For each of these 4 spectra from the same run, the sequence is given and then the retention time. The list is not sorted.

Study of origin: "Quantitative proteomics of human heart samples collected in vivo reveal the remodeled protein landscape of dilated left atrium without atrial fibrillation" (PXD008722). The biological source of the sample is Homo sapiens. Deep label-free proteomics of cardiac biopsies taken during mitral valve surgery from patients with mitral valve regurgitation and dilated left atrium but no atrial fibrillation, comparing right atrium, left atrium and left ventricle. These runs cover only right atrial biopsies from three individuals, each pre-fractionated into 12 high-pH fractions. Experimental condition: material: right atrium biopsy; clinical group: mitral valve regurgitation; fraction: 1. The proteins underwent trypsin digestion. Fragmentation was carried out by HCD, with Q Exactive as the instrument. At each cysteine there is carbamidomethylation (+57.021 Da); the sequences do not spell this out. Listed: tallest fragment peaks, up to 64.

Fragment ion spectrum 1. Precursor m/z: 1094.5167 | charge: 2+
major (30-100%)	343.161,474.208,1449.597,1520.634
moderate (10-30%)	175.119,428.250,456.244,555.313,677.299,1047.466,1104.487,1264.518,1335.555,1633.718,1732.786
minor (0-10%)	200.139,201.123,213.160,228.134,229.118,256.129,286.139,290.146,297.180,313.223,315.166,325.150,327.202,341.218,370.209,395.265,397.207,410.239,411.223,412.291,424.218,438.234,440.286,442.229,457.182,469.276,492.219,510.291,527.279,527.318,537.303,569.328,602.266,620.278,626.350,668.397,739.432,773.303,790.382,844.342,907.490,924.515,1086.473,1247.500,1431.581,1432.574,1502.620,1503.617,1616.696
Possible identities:
1. DLGGIVLANACGPCIGQW[Oxidation]DR [0.90]
Peaks accounted for: 175.119 = y1, 290.146 = y2, 492.219 = y3, 620.278 = y4, 677.299 = y5, 790.382 = y6, 1047.466 = y8, 1104.487 = y9, 1264.518 = y10, 1335.555 = y11, 1449.597 = y12, 1520.634 = y13, 1633.718 = y14, 1732.786 = y15, 229.118 = b2, 286.139 = b3, 343.161 = b4, 456.244 = b5, 555.313 = b6, 668.397 = b7, 739.432 = b8, 924.515 = b10, 474.208 = y3-H2O, 602.266 = y4-H2O, 1086.473 = y9-H2O, 1247.500 = y10-NH3, 1431.581 = y12-H2O, 1432.574 = y12-NH3, 1502.620 = y13-H2O, 1503.617 = y13-NH3, 1616.696 = y14-NH3, 325.150 = b4-H2O, 438.234 = b5-H2O, 537.303 = b6-H2O, 907.490 = b10-NH3, 201.123 = a2, 315.166 = a4, 428.250 = a5, 527.318 = a6, 213.160 = int(IV), 228.134 = int(LGG), 327.202 = int(GGIV), 341.218 = int(LGGI), 370.209 = int(LANA)
Elution time: 53.8 minutes

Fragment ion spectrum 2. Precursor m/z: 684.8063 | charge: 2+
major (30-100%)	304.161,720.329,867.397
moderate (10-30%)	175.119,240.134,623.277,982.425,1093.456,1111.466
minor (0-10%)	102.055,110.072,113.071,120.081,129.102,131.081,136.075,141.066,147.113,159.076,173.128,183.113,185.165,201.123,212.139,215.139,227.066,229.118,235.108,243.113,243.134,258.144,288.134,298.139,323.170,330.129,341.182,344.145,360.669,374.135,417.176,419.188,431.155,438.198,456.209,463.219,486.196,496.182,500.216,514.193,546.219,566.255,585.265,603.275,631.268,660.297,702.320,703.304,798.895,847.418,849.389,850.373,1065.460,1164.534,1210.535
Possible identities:
1. GTVT[Formyl]DFPGFDER [0.90]
Peaks accounted for: 175.119 = y1, 304.161 = y2, 419.188 = y3, 566.255 = y4, 623.277 = y5, 720.329 = y6, 360.669 = y6^2, 867.397 = y7, 982.425 = y8, 1111.466 = y9, 1210.535 = y10, 159.076 = b2, 258.144 = b3, 1065.460 = b10, 702.320 = y6-H2O, 703.304 = y6-NH3, 849.389 = y7-H2O, 850.373 = y7-NH3, 1093.456 = y9-H2O, 141.066 = b2-H2O, 240.134 = b3-H2O, 631.268 = b6-H2O, 131.081 = a2, 173.128 = int(TV-CO), 183.113 = int(TV-H2O), 201.123 = int(TV), 229.118 = int(VT[Formyl]), 344.145 = int(VT[Formyl]D), 417.176 = int(DFPG), 546.219 = int(PGFDE), 102.055 = imm. E, 120.081 = imm. F
Elution time: 45.8 minutes

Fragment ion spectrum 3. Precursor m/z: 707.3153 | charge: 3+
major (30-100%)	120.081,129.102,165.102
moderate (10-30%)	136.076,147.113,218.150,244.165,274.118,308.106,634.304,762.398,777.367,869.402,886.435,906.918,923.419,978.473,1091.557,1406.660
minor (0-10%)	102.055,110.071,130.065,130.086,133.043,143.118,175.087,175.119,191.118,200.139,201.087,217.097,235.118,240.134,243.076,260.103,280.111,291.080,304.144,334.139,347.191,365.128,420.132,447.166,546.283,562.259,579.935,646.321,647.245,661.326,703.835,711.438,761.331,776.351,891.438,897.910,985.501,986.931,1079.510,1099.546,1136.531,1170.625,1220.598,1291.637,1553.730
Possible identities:
1. FCGW[Oxidation]FDAELSEKGTEEAK [0.90]
Peaks accounted for: 147.113 = y1, 218.150 = y2, 347.191 = y3, 634.304 = y6, 762.398 = y7, 891.438 = y8, 978.473 = y9, 1091.557 = y10, 546.283 = y10^2, 1220.598 = y11, 1291.637 = y12, 646.321 = y12^2, 1406.660 = y13, 703.835 = y13^2, 1553.730 = y14, 777.367 = y14^2, 906.918 = y16^2, 986.931 = y17^2, 308.106 = b2, 365.128 = b3, 129.102 = y1-H2O, 130.086 = y1-NH3, 200.139 = y2-H2O, 869.402 = y15-H2O^2, 897.910 = y16-H2O^2, 280.111 = a2, 201.087 = int(AE), 260.103 = int(GW[Oxidation]), 334.139 = int(FDA), 420.132 = int(CGW[Oxidation]), 102.055 = imm. E, 120.081 = imm. F, 133.043 = imm. C(cam)
Elution time: 41.8 minutes

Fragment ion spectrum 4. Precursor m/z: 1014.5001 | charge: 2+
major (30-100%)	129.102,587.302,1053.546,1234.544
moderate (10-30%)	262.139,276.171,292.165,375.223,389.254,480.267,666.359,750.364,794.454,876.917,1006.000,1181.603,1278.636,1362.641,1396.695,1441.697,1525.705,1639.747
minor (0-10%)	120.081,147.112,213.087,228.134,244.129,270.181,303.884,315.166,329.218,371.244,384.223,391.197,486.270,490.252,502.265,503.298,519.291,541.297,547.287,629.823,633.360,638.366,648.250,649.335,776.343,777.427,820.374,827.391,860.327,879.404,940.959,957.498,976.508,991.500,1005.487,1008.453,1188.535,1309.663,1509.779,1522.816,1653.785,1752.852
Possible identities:
1. FKLNYKPEEEYPDLS[Formyl]K [0.90]
Peaks accounted for: 147.112 = y1, 262.139 = y2, 375.223 = y3, 490.252 = y4, 587.302 = y5, 750.364 = y6, 879.404 = y7, 1008.453 = y8, 1234.544 = y10, 1362.641 = y11, 1525.705 = y12, 1639.747 = y13, 820.374 = y13^2, 876.917 = y14^2, 940.959 = y15^2, 276.171 = b2, 389.254 = b3, 503.298 = b4, 666.359 = b5, 794.454 = b6, 1278.636 = b10, 1441.697 = b11, 1653.785 = b13, 827.391 = b13^2, 129.102 = y1-H2O, 244.129 = y2-H2O, 371.244 = b3-H2O, 486.270 = b4-NH3, 649.335 = b5-NH3, 777.427 = b6-NH3, 502.265 = b8-NH3^2, 638.366 = a5, 1005.487 = prec-H2O^2, 213.087 = int(PD), 228.134 = int(LN), 292.165 = int(YK), 391.197 = int(LNY), 519.291 = int(KLNY), 648.250 = int(PEEEY), 120.081 = imm. F
Elution time: 39.4 minutes